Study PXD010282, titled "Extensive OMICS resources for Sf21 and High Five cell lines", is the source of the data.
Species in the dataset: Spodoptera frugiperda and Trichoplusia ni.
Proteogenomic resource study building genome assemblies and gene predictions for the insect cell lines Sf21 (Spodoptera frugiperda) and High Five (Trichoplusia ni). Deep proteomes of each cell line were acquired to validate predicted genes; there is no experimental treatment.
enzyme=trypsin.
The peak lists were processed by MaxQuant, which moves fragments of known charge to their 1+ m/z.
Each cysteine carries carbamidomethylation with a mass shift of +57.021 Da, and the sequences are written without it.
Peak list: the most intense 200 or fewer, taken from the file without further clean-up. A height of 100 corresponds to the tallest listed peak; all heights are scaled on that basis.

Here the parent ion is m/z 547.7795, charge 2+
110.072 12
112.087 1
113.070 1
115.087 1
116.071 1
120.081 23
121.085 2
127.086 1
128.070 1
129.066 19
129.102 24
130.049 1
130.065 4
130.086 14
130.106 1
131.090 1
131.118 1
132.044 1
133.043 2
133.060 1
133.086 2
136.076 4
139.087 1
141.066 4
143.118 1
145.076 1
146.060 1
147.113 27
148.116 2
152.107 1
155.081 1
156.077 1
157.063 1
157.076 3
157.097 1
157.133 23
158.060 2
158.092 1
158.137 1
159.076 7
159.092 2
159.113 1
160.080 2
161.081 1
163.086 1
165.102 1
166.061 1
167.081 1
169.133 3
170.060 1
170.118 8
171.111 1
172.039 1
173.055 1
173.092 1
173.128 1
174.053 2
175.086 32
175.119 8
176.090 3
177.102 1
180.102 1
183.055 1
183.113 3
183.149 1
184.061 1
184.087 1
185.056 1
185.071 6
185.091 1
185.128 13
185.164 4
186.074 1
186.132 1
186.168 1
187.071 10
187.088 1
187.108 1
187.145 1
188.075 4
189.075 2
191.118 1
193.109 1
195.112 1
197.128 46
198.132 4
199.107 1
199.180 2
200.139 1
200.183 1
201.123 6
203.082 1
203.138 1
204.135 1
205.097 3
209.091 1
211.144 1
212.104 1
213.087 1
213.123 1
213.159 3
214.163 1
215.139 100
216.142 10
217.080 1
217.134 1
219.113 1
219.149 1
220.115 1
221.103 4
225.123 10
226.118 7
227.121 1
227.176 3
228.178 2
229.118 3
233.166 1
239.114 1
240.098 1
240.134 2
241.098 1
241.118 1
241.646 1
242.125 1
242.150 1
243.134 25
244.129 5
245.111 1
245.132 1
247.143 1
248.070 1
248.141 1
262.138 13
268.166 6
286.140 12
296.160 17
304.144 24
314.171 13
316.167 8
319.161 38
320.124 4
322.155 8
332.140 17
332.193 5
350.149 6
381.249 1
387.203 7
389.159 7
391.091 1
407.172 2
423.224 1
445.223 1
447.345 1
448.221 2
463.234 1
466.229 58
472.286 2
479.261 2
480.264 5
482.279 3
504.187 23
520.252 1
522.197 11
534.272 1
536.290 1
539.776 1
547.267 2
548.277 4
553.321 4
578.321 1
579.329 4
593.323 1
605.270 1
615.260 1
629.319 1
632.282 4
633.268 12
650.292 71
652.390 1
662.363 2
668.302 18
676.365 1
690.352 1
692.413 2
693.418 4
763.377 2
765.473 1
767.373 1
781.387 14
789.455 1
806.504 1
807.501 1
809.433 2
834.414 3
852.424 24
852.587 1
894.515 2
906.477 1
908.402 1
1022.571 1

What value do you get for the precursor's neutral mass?
It comes to 1093.544 Da, via (m/z − 1.00728) × 2.

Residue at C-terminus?
K = lysine.

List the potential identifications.
EIALW[Oxidation]FGDK - 90%

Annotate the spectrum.
imm. F at 120.08, imm. F isotope at 121.09, y1-18 at 129.10, y1-17 at 130.09, y1-17 isotope at 131.09, y1 at 147.11, y1 isotope at 148.12, int(IA-28) at 157.13, int(IA-28) isotope at 158.14, imm. W at 159.09, int(GD) at 173.06, int(FG-28) at 177.10, int(IA) at 185.13, int(IA) isotope at 186.13, int(FG) at 205.10, a2 at 215.14, a2 isotope at 216.14, b2-18 at 225.12, b2 at 243.13, y2-18 at 244.13, y2-17 at 245.11, y2-18 isotope at 245.13, y2 at 262.14, b3-18 at 296.16, b3 at 314.17, int(LW[Oxidation]) at 316.17, y3 at 319.16, int(FGD) at 320.12, int(W[Oxidation]F-28) at 322.16, int(W[Oxidation]F) at 350.15, int(ALW[Oxidation]) at 387.20, int(W[Oxidation]FG) at 407.17, y4-18 at 448.22, int(LW[Oxidation]F) at 463.23, y4 at 466.23, int(LW[Oxidation]FG) at 520.25, int(W[Oxidation]FGD) at 522.20, int(ALW[Oxidation]F) at 534.27, y5-18 at 650.29, y5 at 668.30, y6-18 at 763.38, y6 at 781.39, y7-18 at 834.41, y7 at 852.42

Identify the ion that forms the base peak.
The peak at m/z 215.139 is assigned to a2, which represents the first 2 residues (EI), charge 1+, minus CO.